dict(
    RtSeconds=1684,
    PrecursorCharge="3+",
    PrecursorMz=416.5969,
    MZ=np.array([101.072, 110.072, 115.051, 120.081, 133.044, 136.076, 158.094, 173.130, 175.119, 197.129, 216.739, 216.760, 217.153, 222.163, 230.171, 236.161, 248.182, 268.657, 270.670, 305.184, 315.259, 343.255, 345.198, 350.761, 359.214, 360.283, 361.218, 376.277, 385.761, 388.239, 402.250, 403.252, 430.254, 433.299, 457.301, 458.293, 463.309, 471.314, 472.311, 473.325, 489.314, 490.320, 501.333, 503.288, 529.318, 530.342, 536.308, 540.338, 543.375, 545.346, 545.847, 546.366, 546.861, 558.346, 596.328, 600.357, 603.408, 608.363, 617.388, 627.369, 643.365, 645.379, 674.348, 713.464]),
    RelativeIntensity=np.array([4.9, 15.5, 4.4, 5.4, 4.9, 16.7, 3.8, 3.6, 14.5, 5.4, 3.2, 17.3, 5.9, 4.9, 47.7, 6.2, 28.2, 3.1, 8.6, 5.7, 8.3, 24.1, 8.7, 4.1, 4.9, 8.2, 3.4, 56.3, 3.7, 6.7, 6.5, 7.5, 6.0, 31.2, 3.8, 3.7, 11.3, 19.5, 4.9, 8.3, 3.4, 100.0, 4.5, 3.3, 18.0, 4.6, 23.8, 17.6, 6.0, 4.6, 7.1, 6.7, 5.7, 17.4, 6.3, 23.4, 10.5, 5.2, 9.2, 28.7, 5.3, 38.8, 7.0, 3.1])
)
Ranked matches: {"[+229.1629]-IQSSLGGK[+229.1629]": 0.99}
Modifications: a TMT 6/10/11-plex tag on the N-terminus and a TMT 6/10/11-plex tag on K8 | Elemental formula: C49[13C]8H100N12[15N]2O16 | Error: +3.0 ppm | Share of listed intensity explained: 54% | Bonds covered: 7 of 7 | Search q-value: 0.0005
Fragment annotation:
mz,ion
101.072,Imm-Q
115.051,int(GG)
217.153,y2++
230.171,tag ion
315.259,a1
343.255,b1
376.277,y1
433.299,y2
471.314,b2
472.311,y3-H2O
490.320,y3
540.338,b3-H2O
558.346,b3
603.408,y4
617.388,a4
627.369,b4-H2O
645.379,b4

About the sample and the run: The sample material stems from Rattus norvegicus. The sample: material: adenohypophysis; multiplexed conditions: negative control and GnRH (gonadorelin) treated. Cleaved with trypsin. Acquired on Q Exactive HF with HCD.